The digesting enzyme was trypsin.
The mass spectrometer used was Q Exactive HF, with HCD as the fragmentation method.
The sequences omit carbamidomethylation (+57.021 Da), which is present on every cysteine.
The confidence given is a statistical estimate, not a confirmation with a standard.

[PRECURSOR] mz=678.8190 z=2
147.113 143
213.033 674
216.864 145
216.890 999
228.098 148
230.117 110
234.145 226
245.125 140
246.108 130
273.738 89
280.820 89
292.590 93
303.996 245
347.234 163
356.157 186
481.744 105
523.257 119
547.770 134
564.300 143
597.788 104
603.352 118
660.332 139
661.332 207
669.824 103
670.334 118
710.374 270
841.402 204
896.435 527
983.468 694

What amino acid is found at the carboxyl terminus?
The residue is lysine (K).

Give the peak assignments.
147.113 [y1 +K], 234.145 [y2 +S], 347.234 [y3 +L], 710.374 [y6 +FTD], 896.435 [y8 +GE], 983.468 [y9 +S], 246.108 [b3 +SGT], 597.788 [y11-H2O 2+], 228.098 [b3-H2O], 356.157 [b4-H2O]

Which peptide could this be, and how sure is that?
* SGTQSGEFTDLSK, 0.99

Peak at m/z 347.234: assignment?
m/z 347.234, ion y3, the last 3 residues (LSK), charge 1+.

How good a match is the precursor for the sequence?
By calculation the m/z is 678.8175, which means an error of +2.2 ppm.

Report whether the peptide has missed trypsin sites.
No.